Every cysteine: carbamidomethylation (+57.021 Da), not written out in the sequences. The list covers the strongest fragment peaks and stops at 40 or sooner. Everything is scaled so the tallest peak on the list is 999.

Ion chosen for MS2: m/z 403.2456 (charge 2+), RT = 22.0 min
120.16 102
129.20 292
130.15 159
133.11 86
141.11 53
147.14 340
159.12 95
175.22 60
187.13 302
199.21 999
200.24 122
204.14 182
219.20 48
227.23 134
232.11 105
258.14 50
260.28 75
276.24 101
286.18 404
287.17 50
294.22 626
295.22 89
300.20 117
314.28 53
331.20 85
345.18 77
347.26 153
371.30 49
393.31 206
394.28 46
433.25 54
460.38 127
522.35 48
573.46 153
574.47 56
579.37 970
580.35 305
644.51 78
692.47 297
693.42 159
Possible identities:
- LIGEVFK: 0.99
Monoisotopic mass: 804.4745 Da; Mass error: +2.6 ppm; Explained intensity: 61%; Cleavages seen: 6 of 6; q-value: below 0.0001; Species: Nitrosopumilus maritimus; Precursor neutral mass: 804.477 Da
Fragment assignments:
- imm(F), 120.16
- y1-18, 129.20
- y1, 147.14
- a2, 199.21
- b2, 227.23
- y2-18, 276.24
- y2, 294.22
- y3, 393.31
- y4, 522.35
- y5, 579.37
- y5 13C, 580.35
- y6, 692.47
- y6 13C, 693.42

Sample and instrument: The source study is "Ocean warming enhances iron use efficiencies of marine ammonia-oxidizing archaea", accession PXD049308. Material from Nitrosopumilus maritimus SCM1 was analysed. Conditions of this sample: strain: SCM1; material: whole cells; medium: trace metal clean medium with 1 mM ammonia. Enzymatic digestion was performed using trypsin. The peptides were measured on Orbitrap Fusion. The fragment scans are low resolution (about ±0.5 m/z).